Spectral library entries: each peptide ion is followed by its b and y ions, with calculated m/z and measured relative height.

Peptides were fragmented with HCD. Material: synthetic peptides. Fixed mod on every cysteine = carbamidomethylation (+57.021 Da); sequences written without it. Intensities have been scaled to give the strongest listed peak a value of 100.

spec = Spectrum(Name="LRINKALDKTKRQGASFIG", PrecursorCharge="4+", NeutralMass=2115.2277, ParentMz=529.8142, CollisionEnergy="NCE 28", mzs=[189.123,348.729,462.785,526.832,565.344,594.355,643.378,681.073,891.029,924.562,964.563], intensities=[4,1,1,3,1,9,100,8,1,1,1], annotation=["y2","b6(2+)","b8(2+)","b9(2+)","b15(3+)","b16(3+)","b17(3+)","b18(3+)","b16(2+)","b8","b17(2+)"])

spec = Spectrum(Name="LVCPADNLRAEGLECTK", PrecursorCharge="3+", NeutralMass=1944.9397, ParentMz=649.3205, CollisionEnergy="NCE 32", mzs=[147.113,213.160,248.160,373.190,408.191,532.264,537.234,588.806,645.827,650.318,703.341,707.339,738.859,787.386,836.382,867.401,907.419,916.935,1063.520,1290.647], intensities=[4,15,6,10,10,2,3,2,12,2,10,6,18,100,2,62,3,4,1,1], annotation=["y1","b2","y2","b3","y3","y9(2+)","y4","y10(2+)","y11(2+)","y5","y12(2+)","y6","y13(2+)","y14(2+)","y7","y15(2+)","y8","y16(2+)","y9","y11"])

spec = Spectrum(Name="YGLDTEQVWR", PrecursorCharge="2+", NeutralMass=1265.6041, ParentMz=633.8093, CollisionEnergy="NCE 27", mzs=[175.119,221.092,334.176,361.198,409.711,449.203,460.267,467.225,523.767,550.251,552.278,588.325,679.293,717.368,807.352,818.416,906.420,933.442,1046.526,1092.500,1103.548], intensities=[20,62,17,41,3,28,22,1,12,4,3,35,3,40,3,64,4,100,23,1,46], annotation=["y1","b2","b3","y2","y6(2+)","b4","y3","y7(2+)","y8(2+)","b5","y9(2+)","y4","b6","y5","b7","y6","b8","y7","y8","b9","y9"])

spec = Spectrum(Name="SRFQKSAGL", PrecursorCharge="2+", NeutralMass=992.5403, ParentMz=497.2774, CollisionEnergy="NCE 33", mzs=[132.102,189.123,244.140,260.160,324.185,347.193,367.701,391.209,403.219,431.730,475.287,519.267,603.346,647.362,734.394,805.432,862.453], intensities=[68,78,20,12,5,9,45,12,58,14,15,76,5,100,26,29,12], annotation=["y1","y2","b2","y3","b5(2+)","y4","b6(2+)","b3","b7(2+)","b8(2+)","y5","b4","y6","b5","b6","b7","b8"])

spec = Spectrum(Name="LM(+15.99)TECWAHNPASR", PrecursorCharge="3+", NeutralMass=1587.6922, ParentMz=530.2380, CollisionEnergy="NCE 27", mzs=[175.119,261.127,341.175,376.694,430.241,469.733,491.217,544.284,549.749,614.270,664.794,681.343,738.311,752.380,938.459], intensities=[3,12,5,3,13,3,4,9,15,12,100,12,32,7,4], annotation=["y1","b2","y6(2+)","y7(2+)","y4","y8(2+)","b4","y5","y9(2+)","y10(2+)","y11(2+)","y6","y12(2+)","y7","y8"])